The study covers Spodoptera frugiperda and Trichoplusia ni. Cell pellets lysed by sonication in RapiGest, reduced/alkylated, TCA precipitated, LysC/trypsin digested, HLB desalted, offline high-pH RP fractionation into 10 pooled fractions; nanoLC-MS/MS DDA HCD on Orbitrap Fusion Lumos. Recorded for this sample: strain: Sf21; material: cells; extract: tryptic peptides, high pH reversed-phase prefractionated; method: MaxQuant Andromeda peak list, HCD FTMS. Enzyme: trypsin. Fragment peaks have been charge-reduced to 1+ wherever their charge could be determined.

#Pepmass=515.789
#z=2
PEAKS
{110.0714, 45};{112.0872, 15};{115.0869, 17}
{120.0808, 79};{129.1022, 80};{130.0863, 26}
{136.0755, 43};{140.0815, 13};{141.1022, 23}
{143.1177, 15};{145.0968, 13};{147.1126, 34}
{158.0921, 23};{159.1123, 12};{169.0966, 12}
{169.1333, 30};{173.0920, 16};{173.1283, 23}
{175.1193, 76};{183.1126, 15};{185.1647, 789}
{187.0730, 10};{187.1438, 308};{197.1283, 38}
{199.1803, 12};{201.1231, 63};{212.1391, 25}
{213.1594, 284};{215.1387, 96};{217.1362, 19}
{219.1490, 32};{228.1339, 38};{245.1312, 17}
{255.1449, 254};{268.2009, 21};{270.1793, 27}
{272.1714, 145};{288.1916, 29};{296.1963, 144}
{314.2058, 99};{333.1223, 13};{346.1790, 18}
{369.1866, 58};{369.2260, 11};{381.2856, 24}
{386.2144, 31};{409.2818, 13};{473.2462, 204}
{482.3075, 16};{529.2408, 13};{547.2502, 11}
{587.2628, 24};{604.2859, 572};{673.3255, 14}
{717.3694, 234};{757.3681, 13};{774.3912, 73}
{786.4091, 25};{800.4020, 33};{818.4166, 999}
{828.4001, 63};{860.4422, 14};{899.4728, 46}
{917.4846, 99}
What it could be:
- IVTIMSNPR	almost certain
PTMs: none
Molecular formula: C44H79N13O13S
Share of listed intensity explained: 84%
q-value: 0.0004
Organism: Spodoptera frugiperda
Measured neutral mass: 1029.563 Da
Order taken from the database: none
Assignments:
112.0872,immonium R-NH3
158.0921,y1-NH3
173.1283,internal VT-CO
175.1193,y1
183.1126,internal VT-H2O
185.1647,a2
187.1438,internal TI-CO
197.1283,internal TI-H2O
201.1231,internal VT
213.1594,b2
215.1387,internal TI
217.1362,internal IM-CO
245.1312,internal IM
255.1449,y2-NH3
272.1714,y2
296.1963,b3-H2O
314.2058,b3
333.1223,internal MSN
346.1790,internal TIM
369.1866,y3-NH3
386.2144,y3
409.2818,b4-H2O
473.2462,y4
587.2628,y5-NH3
604.2859,y5
717.3694,y6
800.4020,y7-H2O
818.4166,y7
899.4728,y8-H2O
917.4846,y8